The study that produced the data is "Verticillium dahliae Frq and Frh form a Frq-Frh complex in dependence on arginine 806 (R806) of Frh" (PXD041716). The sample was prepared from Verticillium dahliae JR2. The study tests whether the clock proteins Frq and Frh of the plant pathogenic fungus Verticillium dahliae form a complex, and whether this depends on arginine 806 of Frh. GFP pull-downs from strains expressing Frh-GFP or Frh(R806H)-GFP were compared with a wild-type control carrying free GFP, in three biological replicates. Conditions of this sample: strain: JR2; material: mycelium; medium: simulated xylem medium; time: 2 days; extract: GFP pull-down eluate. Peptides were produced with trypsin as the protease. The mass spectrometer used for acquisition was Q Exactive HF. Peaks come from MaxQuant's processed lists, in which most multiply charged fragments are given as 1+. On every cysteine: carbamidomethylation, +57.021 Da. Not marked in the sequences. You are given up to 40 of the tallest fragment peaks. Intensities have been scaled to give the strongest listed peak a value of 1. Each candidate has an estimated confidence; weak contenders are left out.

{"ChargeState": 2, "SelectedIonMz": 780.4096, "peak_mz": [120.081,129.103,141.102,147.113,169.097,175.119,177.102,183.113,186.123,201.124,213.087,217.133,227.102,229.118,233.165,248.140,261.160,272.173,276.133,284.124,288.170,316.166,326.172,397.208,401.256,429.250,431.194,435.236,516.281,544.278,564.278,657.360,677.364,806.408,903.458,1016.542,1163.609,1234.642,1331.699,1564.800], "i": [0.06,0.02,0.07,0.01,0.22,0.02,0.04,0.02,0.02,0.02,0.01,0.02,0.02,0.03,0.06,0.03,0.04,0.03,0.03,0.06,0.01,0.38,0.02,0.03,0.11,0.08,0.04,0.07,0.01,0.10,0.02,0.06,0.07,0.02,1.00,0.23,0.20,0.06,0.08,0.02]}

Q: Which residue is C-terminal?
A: Arginine, symbol R.

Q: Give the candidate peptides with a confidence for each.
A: LDPAFLPEIEYPR (prob. 99%)

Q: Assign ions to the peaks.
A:
- y1, 175.119
- y2, 272.173
- y3, 435.236
- y4, 564.278
- y5, 677.364
- y6, 806.408
- y7, 903.458
- y8, 1016.542
- y9, 1163.609
- y10, 1234.642
- y11, 1331.699
- b2, 229.118
- b3, 326.172
- b4, 397.208
- b5, 544.278
- b6, 657.360
- a2, 201.124
- a5, 516.281
- internal PA-28, 141.102
- internal PA, 169.097
- internal DP, 213.087
- internal PE, 227.102
- internal FL-28, 233.165
- internal FL, 261.160
- internal DPA, 284.124
- internal PAF, 316.166
- internal PAFL, 429.250
- internal DPAF, 431.194
- imm F, 120.081

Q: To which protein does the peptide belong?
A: NAD-specific glutamate dehydrogenase (VDGE_05703, A0A444S7R6), residues 558 to 570; number of other genes with the same peptide: 1.

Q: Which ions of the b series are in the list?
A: b2, b3, b4, b5 and b6.

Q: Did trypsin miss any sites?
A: The peptide contains none.